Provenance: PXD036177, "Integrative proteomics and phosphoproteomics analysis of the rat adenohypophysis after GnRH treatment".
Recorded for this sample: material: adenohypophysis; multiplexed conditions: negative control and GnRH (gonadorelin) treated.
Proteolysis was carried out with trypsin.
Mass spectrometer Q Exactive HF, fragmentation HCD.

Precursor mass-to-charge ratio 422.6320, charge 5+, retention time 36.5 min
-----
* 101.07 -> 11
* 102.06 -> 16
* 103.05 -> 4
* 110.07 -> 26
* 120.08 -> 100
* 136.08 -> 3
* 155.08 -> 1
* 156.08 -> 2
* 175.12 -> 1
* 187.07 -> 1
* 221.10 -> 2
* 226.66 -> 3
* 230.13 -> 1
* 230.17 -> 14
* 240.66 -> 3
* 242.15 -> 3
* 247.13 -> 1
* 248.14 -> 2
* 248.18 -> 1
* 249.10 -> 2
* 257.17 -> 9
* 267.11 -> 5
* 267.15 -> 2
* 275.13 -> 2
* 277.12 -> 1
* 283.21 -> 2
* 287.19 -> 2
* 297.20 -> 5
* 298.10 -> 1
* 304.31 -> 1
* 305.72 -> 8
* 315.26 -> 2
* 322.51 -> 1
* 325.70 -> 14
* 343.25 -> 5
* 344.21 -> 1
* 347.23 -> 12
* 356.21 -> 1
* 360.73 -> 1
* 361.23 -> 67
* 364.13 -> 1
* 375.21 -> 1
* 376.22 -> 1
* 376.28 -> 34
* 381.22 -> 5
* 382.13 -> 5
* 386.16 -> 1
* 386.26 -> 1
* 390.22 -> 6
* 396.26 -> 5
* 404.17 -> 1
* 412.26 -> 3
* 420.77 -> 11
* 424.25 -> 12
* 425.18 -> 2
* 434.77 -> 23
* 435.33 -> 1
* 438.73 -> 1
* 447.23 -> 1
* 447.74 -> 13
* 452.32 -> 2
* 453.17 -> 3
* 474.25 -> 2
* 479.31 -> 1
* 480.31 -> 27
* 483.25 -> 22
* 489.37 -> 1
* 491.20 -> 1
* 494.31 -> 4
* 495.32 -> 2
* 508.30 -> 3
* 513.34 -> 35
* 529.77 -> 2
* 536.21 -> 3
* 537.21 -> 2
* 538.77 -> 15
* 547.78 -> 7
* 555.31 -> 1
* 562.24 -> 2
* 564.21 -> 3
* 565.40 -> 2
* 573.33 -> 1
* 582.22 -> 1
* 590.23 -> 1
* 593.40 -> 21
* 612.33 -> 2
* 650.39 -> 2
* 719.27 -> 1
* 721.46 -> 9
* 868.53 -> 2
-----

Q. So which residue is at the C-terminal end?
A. Lysine, i.e. K.

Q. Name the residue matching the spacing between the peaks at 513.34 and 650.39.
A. The observed gap, 137.05, agrees with the residue mass of histidine (H), 137.06.

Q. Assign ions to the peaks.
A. y1 +K[+229.1629] (376.28); y2 +H (513.34); y2++ (257.17); y3 +H (650.39); y3++ (325.70); y4++ +E (390.22); y5++ +D (447.74); y6++ +A (483.25); y6+++ (322.51); y7++ +E (547.78); b1 +[+229.1629]-L (343.25); b2 +H (480.31); b2++ (240.66); b3 +I (593.40); b3++ (297.20); b4 +Q (721.46); b4++ (361.23); b5 +F (868.53); b5++ (434.77); b6++ +F (508.30); y4-H2O++ (381.22); y5-H2O++ (438.73); y6-H2O++ (474.25); y7-H2O++ (538.77); a1 (315.26); a2 (452.32); a3 (565.40); internal-AD (187.07); internal-IQ (242.15); internal-HH-CO (247.13); internal-EH-H2O (249.10); internal-EH (267.11); internal-HH (275.13); internal-FE (277.12); internal-DEH-H2O (364.13); internal-DEH (382.13); internal-EHH-H2O (386.16); internal-EHH (404.17); internal-ADEH (453.17); immonium Q (101.07); immonium E (102.06); immonium H (110.07); immonium F (120.08); cleaved tag (230.17)

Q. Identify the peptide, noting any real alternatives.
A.
1. [+229.1629]-LHIQFFEADEHHK[+229.1629]: very high, 99%

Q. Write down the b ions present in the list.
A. b1, b2, b3, b4, b5 and b6.